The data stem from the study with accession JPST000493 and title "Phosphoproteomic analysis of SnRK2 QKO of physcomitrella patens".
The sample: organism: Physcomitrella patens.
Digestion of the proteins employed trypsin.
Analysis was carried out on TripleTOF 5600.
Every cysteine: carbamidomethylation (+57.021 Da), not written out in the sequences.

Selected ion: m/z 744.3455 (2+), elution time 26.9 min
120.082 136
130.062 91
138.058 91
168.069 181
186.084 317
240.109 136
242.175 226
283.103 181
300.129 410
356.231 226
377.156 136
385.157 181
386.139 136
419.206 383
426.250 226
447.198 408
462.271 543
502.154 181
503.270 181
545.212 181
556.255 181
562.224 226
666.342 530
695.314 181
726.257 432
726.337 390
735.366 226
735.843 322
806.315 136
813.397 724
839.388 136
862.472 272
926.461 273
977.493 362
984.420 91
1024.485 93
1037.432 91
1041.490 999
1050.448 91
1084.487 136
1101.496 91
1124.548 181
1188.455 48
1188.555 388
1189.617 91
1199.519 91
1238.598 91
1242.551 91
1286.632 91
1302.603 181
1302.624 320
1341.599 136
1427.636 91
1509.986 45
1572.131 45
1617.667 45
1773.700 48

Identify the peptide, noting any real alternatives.
ANNFDLM[+15.9949]YEQVK
P(correct): 99%

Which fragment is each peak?
y5 at 666.34, y7 at 926.46, y8 at 1041.49, y9 at 1188.56, y10 at 1302.60, b2 at 186.08, b3 at 300.13, b4 at 447.20, b5 at 562.22, y3-H2O at 356.23, y8-CH4SO at 977.49, y10-CH4SO at 1238.60, b3-NH3 at 283.10, b9-CH4SO at 1050.45, Imm-F at 120.08

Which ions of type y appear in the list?
y5, y7, y8, y9 and y10.